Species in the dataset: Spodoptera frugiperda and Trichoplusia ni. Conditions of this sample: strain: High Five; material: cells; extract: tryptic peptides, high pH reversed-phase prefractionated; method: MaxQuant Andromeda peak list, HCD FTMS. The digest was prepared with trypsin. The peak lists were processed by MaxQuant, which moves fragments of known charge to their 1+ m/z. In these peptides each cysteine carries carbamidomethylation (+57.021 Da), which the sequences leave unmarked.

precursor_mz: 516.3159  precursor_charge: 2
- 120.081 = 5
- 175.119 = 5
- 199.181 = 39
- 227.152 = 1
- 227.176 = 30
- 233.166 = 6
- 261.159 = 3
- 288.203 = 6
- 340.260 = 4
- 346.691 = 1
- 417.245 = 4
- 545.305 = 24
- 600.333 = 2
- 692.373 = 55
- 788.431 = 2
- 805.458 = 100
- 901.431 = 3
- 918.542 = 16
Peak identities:
- 175.119: y(1)
- 288.203: y(2)
- 417.245: y(3)
- 545.305: y(4)
- 692.373: y(5)
- 346.691: y(5)++
- 805.458: y(6)
- 918.542: y(7)
- 227.176: b(2)
- 340.260: b(3)
- 788.431: y(6)-NH3
- 199.181: a(2)
- 233.166: LF-CO internal
- 261.159: LF internal
- 120.081: F immonium
Suggested sequence: LLLFQELR
P(correct): 0.99
Molecular formula: C49H82N12O12; Theoretical neutral mass: 1030.6175 Da; Error: -0.3 ppm; Explained intensity: 98%; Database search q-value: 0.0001; Precursor neutral mass: 1030.617 Da; Residues the ladder does not order: none